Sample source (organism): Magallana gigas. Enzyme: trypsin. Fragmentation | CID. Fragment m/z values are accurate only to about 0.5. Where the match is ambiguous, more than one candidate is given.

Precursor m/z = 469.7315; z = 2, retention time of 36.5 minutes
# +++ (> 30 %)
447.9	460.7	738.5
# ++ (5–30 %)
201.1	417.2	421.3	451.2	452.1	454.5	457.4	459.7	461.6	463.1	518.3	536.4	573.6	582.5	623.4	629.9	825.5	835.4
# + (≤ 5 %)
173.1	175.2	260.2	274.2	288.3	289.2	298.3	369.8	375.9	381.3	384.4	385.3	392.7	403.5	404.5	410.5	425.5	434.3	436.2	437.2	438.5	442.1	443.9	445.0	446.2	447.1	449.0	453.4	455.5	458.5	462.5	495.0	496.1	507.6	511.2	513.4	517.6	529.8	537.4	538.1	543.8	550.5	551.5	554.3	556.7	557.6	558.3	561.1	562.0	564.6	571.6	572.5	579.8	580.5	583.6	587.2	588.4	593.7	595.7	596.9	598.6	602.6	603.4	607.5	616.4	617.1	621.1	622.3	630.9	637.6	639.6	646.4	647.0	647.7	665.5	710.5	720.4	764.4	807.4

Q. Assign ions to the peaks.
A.
175.2: y1 +R
274.2: y2 +V
421.3: y3 +F
536.4: y4 +D
623.4: y5 +S
738.5: y6 +D
825.5: y7 +S
201.1: b2 +LS
764.4: b7
298.3: b3-H2O
288.3: a3
460.7: prec-H2O 2+
537.4: y4 isotope

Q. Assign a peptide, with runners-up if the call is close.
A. LSDSDFVR - confident, 99%

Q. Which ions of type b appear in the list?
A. b2 and b7.